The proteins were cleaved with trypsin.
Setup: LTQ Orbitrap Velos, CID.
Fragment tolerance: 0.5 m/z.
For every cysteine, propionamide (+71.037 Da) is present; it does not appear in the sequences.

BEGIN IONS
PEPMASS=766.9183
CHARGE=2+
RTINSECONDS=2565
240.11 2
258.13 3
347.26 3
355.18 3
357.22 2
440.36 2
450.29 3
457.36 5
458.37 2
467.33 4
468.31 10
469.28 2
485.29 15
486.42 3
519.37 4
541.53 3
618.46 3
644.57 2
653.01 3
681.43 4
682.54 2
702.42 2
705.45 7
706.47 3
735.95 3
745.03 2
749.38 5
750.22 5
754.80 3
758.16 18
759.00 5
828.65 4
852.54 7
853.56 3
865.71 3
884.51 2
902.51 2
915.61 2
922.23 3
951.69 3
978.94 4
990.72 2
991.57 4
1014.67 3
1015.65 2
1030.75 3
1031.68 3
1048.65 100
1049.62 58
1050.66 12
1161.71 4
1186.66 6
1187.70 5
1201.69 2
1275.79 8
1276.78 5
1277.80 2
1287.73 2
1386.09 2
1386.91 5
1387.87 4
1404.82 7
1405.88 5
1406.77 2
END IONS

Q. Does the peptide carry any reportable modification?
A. No modification to report.

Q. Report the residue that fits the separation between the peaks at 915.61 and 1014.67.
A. Gap of 99.06 observed, consistent with residue mass 99.07 for valine (V).

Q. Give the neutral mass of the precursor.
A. With 1.00728 as the proton mass, (m/z − 1.00728) × 2 = 1531.822 Da.

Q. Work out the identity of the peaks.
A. 347.26 is y(3) +TVK | 519.37 is y(5) +GD | 618.46 is y(6) +V | 705.45 is y(7) +S | 852.54 is y(8) +F | 951.69 is y(9) +V | 1048.65 is y(10) +P | 1161.71 is y(11) +I | 1275.79 is y(12) +N | 1404.82 is y(13) +E | 258.13 is b(2) +KE | 485.29 is b(4) +NI | 681.43 is b(6) +PV | 828.65 is b(7) +F | 915.61 is b(8) +S | 1014.67 is b(9) +V | 1186.66 is b(11) +GD | 1287.73 is b(12) +T | 1031.68 is y(10)-17 | 355.18 is b(3)-17 | 467.33 is b(4)-18 | 468.31 is b(4)-17 | 457.36 is a(4) | 758.16 is p-18(2+) | 469.28 is b(4)-17+i | 486.42 is b(4)+i | 682.54 is b(6)+i | 706.47 is y(7)+i | 853.56 is y(8)+i | 1015.65 is b(9)+i | 1049.62 is y(10)+i | 1187.70 is b(11)+i | 1276.78 is y(12)+i | 1405.88 is y(13)+i

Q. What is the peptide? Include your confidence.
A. KENIPVFSVGDTVK, high, 99%